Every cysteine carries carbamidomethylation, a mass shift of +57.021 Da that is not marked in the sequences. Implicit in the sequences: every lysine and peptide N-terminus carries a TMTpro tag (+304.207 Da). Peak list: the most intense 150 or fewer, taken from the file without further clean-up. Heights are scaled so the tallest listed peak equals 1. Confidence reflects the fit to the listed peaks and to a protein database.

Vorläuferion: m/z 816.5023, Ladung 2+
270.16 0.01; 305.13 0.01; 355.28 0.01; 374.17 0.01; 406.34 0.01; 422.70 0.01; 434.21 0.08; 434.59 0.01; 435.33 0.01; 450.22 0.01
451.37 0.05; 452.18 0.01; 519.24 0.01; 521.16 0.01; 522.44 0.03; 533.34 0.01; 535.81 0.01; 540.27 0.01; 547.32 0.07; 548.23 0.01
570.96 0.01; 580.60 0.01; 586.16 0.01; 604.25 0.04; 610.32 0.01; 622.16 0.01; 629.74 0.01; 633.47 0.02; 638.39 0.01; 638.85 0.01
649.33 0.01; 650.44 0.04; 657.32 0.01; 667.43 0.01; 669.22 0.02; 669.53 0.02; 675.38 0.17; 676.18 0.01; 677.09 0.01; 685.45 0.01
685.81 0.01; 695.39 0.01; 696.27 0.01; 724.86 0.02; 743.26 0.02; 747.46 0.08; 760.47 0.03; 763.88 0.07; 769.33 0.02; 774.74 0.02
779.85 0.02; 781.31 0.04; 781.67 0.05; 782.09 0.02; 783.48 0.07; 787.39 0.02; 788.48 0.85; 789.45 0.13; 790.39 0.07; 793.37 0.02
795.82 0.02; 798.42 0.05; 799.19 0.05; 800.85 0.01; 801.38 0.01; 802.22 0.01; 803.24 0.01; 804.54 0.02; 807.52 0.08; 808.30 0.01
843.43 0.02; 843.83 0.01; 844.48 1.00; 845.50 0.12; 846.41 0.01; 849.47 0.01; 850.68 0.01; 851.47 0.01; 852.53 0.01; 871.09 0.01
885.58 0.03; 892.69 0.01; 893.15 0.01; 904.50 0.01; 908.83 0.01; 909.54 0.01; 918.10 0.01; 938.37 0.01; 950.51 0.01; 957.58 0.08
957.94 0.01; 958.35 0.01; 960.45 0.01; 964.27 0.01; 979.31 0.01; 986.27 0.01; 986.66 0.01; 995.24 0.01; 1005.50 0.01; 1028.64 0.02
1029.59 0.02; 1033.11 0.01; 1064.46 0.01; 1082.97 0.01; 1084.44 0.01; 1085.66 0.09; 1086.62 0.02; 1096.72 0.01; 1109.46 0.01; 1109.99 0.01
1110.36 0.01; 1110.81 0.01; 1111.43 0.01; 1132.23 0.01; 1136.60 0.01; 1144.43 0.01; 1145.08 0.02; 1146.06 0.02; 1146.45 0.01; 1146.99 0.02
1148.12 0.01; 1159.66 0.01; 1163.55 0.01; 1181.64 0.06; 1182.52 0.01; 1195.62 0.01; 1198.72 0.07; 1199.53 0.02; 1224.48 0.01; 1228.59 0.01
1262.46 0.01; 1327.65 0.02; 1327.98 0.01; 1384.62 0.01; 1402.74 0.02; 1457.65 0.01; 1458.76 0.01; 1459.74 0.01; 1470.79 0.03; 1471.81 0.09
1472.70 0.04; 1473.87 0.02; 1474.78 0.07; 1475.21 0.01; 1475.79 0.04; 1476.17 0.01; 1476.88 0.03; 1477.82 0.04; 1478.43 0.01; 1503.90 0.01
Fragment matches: 451.37: y1+ +K, 522.44: y2+ +A, 650.44: y3+ +Q, 747.46: y4+ +P, 844.48: y5+ +P, 957.58: y6+ +L, 1028.64: y7+ +A, 1085.66: y8+ +G, 1198.72: y9+ +I, 434.21: b1+ +E, 547.32: b2+ +I, 604.25: b3+ +G, 675.38: b4+ +A, 788.48: b5+ +L, 885.58: b6+ +P, 1181.64: b9+ +PQA, 760.47: a5+, 807.52: precursor-H2O++, 452.18: y1+ isotope, 548.23: b2+ isotope, 676.18: b4+ isotope, 789.45: b5+ isotope, 845.50: y5+ isotope, 1029.59: y7+ isotope, 1086.62: y8+ isotope, 1182.52: b9+ isotope, 1199.53: y9+ isotope
Best hit: EIGALPPQAK, secure
Calculated mass: 1630.9903 Da
Mass error: -0.2 ppm
Explained intensity: 63%
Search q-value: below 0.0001
Taxon: Streptomyces formicae
Observed mass: 1630.990 Da
Residues the ladder does not order: none

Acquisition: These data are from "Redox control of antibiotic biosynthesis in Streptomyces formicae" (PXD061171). The analysed material came from Streptomyces formicae. Biomass from SFM agar (5 days, cellophane) lysed in SDS, chloroform/methanol precipitation, trypsin digestion in SDC, TMT16plex labelling, pooled, high-pH reversed-phase fractionation, LC-MS/MS on Orbitrap Eclipse. The sample: material: whole-cell biomass; medium: SFM agar; time: 5 days growth. Peptides were generated by digestion with trypsin. Spectra were acquired by CID fragmentation; the instrument was Orbitrap Eclipse. Fragment m/z values are accurate only to about 0.5.